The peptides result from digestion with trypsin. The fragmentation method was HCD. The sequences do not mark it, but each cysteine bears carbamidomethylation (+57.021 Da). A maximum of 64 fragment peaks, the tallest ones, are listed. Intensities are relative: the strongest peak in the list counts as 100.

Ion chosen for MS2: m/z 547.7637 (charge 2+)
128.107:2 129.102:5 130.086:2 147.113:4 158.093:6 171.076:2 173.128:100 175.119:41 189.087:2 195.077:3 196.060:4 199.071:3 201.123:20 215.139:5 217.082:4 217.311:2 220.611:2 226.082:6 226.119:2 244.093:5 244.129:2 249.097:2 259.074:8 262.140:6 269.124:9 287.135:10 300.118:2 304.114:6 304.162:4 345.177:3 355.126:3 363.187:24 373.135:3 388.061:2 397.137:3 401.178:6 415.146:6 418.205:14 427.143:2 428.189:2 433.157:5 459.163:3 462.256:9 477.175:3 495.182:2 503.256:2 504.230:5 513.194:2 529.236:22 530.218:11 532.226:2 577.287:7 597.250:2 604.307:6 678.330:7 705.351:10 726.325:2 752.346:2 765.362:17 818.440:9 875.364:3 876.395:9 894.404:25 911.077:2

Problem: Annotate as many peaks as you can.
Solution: y1+ (147.11), y2+ (262.14), y3+ (363.19), y4+ (462.26), y5+ (577.29), y6+ (678.33), y7+ (765.36), y8+ (894.40), b2+ (201.12), y1-H2O+ (129.10), y1-NH3+ (130.09), y2-H2O+ (244.13), y3-H2O+ (345.18), y8-H2O+ (876.40), a2+ (173.13), int ST-H2O (171.08), int ST (189.09), int ES-H2O (199.07), int ES (217.08), int STN(+0.98) (304.11), int ESTN(+0.98) (433.16)

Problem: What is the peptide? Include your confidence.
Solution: SLESTN(+0.98)VTDK (near certain)

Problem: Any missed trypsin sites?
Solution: None were missed.